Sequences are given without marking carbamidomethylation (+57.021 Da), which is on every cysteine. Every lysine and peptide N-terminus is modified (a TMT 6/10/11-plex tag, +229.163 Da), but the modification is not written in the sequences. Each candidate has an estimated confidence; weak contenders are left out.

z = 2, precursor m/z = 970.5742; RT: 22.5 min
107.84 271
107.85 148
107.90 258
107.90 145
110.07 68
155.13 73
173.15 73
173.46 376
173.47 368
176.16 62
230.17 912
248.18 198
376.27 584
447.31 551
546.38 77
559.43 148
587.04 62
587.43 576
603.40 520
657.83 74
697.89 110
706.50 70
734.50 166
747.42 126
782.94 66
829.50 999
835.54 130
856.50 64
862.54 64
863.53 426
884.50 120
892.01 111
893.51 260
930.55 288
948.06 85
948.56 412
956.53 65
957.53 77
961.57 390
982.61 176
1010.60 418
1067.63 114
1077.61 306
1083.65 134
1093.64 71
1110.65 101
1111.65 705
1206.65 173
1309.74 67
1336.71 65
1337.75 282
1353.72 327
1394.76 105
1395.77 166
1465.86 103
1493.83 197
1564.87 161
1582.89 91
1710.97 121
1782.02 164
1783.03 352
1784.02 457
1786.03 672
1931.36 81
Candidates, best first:
* KFEFTPEGVAK (almost certain, 99%)
Mods: only the fixed ones; Formula: C83[13C]12H149N16[15N]3O23; Theoretical neutral mass: 1939.1387 Da; Precursor mass error: -2.5 ppm; Matched intensity: 62%; Bond coverage: 9 of 10; Protein match: Transketolase (CTHT_0066780, G0SGL7); Protein's organism: Chaetomium thermophilum; Neutral mass: 1939.134 Da; Order not shown by the fragments: P6-E7
Ions assigned: 376.27 -> y(1); 447.31 -> y(2); 546.38 -> y(3); 603.40 -> y(4); 829.50 -> y(6); 930.55 -> y(7); 1077.61 -> y(8); 1206.65 -> y(9); 1353.72 -> y(10); 587.43 -> b(1); 734.50 -> b(2); 863.53 -> b(3); 1010.60 -> b(4); 1111.65 -> b(5); 1337.75 -> b(7); 1394.76 -> b(8); 697.89 -> b(8)++; 1493.83 -> b(9); 747.42 -> b(9)++; 1564.87 -> b(10); 782.94 -> b(10)++; 1093.64 -> b(5)-H2O; 559.43 -> a(1); 706.50 -> a(2); 835.54 -> a(3); 982.61 -> a(4); 1083.65 -> a(5); 1309.74 -> a(7); 961.57 -> p-H2O++; 230.17 -> tag ion; 1395.77 -> b(8) isotope

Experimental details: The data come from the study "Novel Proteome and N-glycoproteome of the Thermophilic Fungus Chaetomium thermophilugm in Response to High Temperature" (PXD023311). The sample was taken from Thermochaetoides thermophila. The protein sample was treated with trypsin for digestion. The instrument in this experiment was Q Exactive Plus; ions were fragmented by HCD.